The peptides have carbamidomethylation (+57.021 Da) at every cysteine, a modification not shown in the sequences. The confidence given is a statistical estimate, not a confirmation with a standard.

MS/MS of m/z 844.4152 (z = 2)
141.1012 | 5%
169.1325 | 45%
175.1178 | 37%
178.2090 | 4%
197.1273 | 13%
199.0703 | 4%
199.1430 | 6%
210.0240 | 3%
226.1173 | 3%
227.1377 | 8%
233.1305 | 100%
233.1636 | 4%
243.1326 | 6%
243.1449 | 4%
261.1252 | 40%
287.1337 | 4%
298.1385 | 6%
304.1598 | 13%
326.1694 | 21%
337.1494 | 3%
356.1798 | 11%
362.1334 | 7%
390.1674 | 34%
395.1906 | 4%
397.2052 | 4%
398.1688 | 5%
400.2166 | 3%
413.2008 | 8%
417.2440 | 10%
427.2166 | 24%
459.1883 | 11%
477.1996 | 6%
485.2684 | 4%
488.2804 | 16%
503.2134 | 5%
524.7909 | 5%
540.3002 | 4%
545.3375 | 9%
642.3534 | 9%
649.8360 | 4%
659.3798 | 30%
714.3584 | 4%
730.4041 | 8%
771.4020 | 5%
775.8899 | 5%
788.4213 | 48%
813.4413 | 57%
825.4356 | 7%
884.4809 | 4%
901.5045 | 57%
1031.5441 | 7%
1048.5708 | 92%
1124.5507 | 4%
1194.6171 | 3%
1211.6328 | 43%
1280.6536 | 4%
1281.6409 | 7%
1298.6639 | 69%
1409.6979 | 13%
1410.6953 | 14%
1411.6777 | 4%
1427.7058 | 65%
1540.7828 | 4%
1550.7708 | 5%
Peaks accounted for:
  175.12 y1 +R
  304.16 y2 +E
  417.24 y3 +I
  545.34 y4 +K
  659.38 y5 +N
  788.42 y6 +E
  901.50 y7 +I
  1048.57 y8 +F
  524.79 y8++
  1211.63 y9 +Y
  1298.66 y10 +S
  649.84 y10++
  1427.71 y11 +E
  714.36 y11++
  1540.78 y12 +I
  261.13 b2 +M[+15.9949]I
  390.17 b3 +E
  477.20 b4 +S
  287.13 y2-NH3
  400.22 y3-NH3
  642.35 y5-NH3
  771.40 y6-NH3
  884.48 y7-NH3
  1031.54 y8-NH3
  1194.62 y9-NH3
  1280.65 y10-H2O
  1281.64 y10-NH3
  1409.70 y11-H2O
  197.13 b2-CH4SO
  326.17 b3-CH4SO
  413.20 b4-CH4SO
  459.19 b4-H2O
  233.13 a2
  243.13 internal-IE
  243.14 internal-NK
  398.17 internal-SYF
  485.27 internal-IENK
  1410.70 y11-H2O isotope
Suggested sequence: M[+15.9949]IESYFIENKIER
Est. probability: 99%
Also possible: none
PTMs: oxidation on M1
Theoretical neutral mass: 1686.8287 Da
Error: -7.6 ppm
Cleavages seen: 12 of 12
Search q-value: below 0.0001
Organism: Flavobacterium johnsoniae
Neutral mass: 1686.816 Da
Order not fixed by the main ion series: none

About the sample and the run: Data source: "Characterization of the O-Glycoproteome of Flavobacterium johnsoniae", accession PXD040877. The sample material stems from Flavobacterium johnsoniae UW101. Proteolytic enzyme: trypsin. Acquired on Orbitrap Fusion Lumos.